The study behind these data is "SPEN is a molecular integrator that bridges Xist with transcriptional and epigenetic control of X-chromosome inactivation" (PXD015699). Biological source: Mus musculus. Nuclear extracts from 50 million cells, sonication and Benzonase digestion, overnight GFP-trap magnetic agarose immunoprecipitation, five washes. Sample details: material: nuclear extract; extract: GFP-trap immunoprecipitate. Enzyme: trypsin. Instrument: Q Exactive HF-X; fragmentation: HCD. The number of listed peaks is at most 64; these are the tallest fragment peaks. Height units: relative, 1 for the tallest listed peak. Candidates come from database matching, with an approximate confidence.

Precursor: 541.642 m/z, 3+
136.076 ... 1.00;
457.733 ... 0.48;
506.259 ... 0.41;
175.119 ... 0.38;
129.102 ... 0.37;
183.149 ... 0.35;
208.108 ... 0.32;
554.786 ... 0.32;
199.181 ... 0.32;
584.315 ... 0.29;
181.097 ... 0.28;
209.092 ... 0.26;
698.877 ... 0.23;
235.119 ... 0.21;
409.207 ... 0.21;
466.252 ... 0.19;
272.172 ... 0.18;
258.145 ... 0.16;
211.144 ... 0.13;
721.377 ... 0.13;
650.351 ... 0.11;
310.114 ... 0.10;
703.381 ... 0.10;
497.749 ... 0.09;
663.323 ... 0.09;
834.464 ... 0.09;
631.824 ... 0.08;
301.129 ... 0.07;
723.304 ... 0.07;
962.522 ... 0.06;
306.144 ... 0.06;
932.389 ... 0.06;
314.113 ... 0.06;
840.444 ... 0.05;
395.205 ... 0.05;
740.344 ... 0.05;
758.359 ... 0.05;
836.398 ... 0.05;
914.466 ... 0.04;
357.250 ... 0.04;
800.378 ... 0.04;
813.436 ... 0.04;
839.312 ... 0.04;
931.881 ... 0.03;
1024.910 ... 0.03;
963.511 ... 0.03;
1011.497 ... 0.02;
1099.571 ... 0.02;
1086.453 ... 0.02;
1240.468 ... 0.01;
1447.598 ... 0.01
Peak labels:
mz,ion
175.119,y1+ +R
272.172,y2+ +P
584.315,y5+ +PTN
721.377,y6+ +H
834.464,y7+ +L
962.522,y8+ +Q
1099.571,y9+ +H
650.351,y11++ +SI
698.877,y12++ +P
466.252,y12+++
199.181,a2+
Shortlist: {"ILPSIHQLHPTNPR": "very strong, 99%"}
Mods: none; Chemical formula: C73H119N23O19; Calculated mass: 1621.9053 Da; Protein: HAUS augmin-like complex subunit 5 (Haus5, Q9D786); Residues: 476-489; Taxon: Mus musculus